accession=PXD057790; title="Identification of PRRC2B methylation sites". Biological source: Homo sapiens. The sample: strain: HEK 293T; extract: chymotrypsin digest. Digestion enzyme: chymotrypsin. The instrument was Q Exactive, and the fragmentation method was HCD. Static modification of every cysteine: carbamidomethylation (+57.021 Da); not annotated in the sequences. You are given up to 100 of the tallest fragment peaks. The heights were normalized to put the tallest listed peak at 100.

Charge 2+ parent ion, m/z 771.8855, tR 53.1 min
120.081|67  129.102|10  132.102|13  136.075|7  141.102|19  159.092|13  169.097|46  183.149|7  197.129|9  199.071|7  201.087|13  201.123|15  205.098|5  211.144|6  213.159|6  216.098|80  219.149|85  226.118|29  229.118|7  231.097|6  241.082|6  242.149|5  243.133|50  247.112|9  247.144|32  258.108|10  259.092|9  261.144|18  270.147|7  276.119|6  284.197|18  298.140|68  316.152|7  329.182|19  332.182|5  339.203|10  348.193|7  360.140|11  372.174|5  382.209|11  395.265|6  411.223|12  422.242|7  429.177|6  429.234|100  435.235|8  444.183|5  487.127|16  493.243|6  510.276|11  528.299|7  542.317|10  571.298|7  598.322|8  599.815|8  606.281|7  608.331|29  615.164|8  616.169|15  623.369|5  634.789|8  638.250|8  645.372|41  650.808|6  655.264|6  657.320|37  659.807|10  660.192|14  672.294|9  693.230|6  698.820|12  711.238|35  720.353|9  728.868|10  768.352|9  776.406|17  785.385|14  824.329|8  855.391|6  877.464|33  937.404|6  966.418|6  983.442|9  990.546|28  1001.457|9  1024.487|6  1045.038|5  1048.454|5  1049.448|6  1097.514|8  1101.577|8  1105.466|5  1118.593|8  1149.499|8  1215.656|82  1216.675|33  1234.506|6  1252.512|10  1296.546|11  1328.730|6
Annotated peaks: 132.102 y1+, 201.123 a2+, 229.118 b2+, 243.133 y2-H2O+, 261.144 y2+, 298.140 b3-H2O+, 316.152 b3+, 329.182 internal-QLS, 332.182 y3+, 411.223 y4-H2O+, 429.234 y4+, 444.183 internal-SNNQ, 542.317 y5+, 655.264 b6-NH3+, 672.294 b6+, 768.352 b7-NH3+, 785.385 b7+, 855.391 b8-NH3+, 983.442 b9-H2O+, 1001.457 b9+, 1097.514 b10-NH3+
Proposed sequence: DLSNNQLSEIPAEL
Posterior probability: 0.99
Mods: none; Calculated monoisotopic mass: 1541.7573 Da; Intensity explained: 25%; From protein: Leucine-rich repeat-containing protein 47 (LRRC47, Q8N1G4); Measured neutral mass: 1541.756 Da